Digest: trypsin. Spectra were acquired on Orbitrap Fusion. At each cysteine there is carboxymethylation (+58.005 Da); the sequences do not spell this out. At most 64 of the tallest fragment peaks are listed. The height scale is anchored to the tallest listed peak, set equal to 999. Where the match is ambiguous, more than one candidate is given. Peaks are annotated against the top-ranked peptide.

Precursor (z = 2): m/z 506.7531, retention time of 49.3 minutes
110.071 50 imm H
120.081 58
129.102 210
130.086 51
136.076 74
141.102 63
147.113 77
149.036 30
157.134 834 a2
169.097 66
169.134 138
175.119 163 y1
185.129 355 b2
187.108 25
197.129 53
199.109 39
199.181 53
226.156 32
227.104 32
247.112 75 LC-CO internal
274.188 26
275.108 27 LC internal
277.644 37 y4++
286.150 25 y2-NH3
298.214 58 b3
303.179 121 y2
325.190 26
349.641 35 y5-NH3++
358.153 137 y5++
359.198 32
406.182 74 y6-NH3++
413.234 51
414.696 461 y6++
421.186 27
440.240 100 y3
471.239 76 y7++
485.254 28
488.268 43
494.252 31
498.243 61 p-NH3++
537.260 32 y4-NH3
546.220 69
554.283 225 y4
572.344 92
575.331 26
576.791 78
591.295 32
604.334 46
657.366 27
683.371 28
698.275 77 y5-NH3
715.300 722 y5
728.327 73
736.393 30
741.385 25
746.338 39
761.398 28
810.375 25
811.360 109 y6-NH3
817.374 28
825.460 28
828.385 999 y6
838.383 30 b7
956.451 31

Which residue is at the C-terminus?
R, that is, arginine.

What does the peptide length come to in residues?
Residues: 8.

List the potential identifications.
AILCNHQR
Confidence: 99%

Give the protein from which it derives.
DNA topoisomerase I, mitochondrial (TOP1MT, Q969P6), residues 463 to 470 (other genes whose proteins hold it: 1).

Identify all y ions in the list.
y1, y2, y3, y4, y5, y6 and y7.